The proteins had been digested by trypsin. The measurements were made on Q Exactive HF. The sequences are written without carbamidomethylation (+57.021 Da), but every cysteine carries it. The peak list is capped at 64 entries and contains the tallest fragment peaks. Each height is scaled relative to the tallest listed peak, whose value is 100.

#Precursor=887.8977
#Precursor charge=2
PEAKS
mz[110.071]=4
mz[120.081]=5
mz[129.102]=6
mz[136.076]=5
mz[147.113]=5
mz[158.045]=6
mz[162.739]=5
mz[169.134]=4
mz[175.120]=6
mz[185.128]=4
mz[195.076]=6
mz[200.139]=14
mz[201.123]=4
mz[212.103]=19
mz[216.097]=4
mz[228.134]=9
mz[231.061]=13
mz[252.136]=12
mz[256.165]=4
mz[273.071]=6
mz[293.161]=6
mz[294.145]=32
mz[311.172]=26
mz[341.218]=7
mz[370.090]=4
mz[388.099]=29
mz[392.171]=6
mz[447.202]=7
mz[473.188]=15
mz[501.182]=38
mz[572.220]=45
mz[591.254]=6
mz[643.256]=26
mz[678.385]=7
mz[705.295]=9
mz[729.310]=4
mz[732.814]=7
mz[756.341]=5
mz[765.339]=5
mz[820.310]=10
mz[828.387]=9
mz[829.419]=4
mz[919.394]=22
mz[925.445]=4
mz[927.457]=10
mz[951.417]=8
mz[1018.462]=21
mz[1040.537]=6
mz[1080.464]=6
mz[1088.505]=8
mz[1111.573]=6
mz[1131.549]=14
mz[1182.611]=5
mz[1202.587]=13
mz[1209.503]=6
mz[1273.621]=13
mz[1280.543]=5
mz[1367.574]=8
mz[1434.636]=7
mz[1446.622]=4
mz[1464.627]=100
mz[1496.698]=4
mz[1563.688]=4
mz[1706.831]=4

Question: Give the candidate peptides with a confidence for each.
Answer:
1. NPVPSAEEWMLEGCR: firm, 99%

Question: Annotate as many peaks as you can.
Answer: {"y1": 175.12, "b2-NH3": 195.08, "b2": 212.10, "b3-H2O": 293.16, "b3-NH3": 294.15, "b3": 311.17, "y3": 392.17, "y12++": 732.81, "y6": 765.34, "y7": 951.42, "y8": 1080.46, "y9": 1209.50, "y10": 1280.54, "y11": 1367.57, "y12-H2O": 1446.62, "y12": 1464.63, "y13": 1563.69}

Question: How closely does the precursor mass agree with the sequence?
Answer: Calculated m/z 887.8980 implies an error of -0.3 ppm.

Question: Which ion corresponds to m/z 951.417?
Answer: The identity of the m/z 951.417 peak is y7: the last 7 residues (WMLEGCR), charge 1+.